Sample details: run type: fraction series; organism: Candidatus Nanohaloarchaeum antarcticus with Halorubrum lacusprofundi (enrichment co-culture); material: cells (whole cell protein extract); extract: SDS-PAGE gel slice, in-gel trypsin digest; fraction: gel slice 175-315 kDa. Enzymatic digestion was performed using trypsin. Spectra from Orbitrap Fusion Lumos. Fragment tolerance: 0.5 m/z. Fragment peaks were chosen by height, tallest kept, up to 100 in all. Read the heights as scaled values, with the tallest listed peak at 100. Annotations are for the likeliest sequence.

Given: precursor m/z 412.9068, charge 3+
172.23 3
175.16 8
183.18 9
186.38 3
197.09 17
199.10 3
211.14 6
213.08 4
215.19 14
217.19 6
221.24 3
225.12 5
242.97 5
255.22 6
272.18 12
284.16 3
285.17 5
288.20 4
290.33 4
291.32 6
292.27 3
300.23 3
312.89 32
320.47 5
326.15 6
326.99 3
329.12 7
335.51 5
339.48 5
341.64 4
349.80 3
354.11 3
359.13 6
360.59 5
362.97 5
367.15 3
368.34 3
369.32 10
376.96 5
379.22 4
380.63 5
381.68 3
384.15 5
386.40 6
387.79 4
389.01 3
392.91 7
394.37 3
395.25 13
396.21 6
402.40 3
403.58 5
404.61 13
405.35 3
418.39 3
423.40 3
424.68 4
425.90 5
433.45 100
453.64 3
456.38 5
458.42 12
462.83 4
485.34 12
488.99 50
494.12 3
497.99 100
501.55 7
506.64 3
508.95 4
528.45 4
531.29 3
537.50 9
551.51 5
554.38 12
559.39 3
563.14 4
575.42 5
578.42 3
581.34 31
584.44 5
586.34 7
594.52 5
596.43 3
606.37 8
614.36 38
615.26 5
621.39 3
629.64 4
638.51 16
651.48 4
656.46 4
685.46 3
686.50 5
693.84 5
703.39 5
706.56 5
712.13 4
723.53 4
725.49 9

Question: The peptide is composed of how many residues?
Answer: Number of residues: 11.

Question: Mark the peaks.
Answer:
- 175.16: y1
- 215.19: a2 or b4²⁺
- 272.18: y2
- 369.32: y6²⁺
- 404.61: y7²⁺
- 433.45: y8²⁺
- 488.99: y9-H2O²⁺
- 497.99: y9²⁺
- 554.38: y10²⁺
- 581.34: y5

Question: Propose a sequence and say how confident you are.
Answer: ELEGARPLVPR (99%)

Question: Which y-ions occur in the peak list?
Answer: y1, y2, y5, y6, y7, y8, y9 and y10.

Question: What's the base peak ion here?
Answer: The peak at m/z 433.45 is the ion y8²⁺, which here means the last 8 residues (GARPLVPR), charge 2+.

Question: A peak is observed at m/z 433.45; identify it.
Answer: m/z 433.45, ion y8²⁺, the last 8 residues (GARPLVPR), charge 2+.